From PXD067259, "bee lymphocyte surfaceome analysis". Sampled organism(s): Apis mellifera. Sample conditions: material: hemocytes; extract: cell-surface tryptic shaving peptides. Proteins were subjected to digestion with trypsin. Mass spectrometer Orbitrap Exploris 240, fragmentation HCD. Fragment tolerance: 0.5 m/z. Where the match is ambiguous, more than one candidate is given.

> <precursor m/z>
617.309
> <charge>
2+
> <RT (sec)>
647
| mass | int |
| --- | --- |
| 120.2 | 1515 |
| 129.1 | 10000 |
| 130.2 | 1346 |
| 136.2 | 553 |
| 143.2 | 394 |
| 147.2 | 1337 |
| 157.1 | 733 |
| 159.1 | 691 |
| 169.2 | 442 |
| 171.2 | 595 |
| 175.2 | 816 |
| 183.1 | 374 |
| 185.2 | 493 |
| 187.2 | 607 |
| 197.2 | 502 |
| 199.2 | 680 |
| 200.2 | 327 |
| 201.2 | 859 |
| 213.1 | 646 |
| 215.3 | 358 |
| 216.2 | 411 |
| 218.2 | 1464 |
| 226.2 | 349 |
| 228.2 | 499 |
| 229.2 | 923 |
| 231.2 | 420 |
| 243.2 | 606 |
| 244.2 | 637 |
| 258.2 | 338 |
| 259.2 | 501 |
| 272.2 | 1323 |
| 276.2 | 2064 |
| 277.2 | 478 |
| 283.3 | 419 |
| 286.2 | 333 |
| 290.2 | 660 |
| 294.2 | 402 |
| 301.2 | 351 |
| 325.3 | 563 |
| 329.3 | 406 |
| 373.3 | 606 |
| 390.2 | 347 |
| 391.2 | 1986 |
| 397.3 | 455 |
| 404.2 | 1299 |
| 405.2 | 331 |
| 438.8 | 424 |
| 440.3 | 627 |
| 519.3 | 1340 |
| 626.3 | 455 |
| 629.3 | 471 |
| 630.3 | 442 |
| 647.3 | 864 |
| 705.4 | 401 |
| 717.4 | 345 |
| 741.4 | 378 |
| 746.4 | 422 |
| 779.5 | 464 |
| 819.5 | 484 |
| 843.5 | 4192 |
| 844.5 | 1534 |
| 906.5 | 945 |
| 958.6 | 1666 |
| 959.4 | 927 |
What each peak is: 147.2 (y1), 218.2 (y2), 404.2 (y4), 519.3 (y5), 647.3 (y6), 746.4 (y7), 843.5 (y8), 958.6 (y9), 276.2 (b2), 391.2 (b3), 129.1 (y1-H2O), 201.2 (y2-NH3), 329.3 (y3-H2O), 629.3 (y6-H2O), 258.2 (b2-H2O), 259.2 (b2-NH3), 373.3 (b3-H2O), 405.2 (y4 M+1), 844.5 (y8 M+1), 959.4 (y9 M+1)
Assignment: FKDPVQDGEAK
Confidence: near certain
Other contenders: none in contention
Mods: none
Formula: C54H84N14O19
Theoretical neutral mass: 1232.6037 Da
Explained intensity: 56%
Bond coverage: 8 of 10
Protein's organism: Apis mellifera